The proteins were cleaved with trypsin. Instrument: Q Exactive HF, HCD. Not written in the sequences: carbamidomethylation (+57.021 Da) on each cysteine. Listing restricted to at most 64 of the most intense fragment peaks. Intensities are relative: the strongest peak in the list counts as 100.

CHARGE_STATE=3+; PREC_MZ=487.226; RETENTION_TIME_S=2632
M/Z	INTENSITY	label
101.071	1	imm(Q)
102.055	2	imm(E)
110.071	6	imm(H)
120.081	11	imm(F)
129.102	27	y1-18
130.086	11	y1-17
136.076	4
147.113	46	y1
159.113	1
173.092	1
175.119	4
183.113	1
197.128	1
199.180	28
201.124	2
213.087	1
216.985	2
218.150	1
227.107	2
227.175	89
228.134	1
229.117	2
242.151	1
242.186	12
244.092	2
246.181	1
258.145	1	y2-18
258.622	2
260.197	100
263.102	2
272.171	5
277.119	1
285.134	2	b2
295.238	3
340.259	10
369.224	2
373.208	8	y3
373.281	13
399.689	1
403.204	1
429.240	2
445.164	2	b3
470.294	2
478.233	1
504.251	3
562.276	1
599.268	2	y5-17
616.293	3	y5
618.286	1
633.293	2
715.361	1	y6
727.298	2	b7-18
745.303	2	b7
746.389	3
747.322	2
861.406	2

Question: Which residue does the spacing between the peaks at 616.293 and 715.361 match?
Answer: The step is 99.068; valine (V) has residue mass 99.068 and matches it.

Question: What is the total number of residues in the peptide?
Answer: 13 residues.

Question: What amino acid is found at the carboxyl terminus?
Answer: Lysine, K.

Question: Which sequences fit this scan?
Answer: FHCVGGSVQDPEK (99%)
Looks chimeric with: IDLETGGNR (2+), giving 175.119 y1; 229.117 b2; 403.204 y4; 504.251 y5; 633.293 y6; 861.406 y8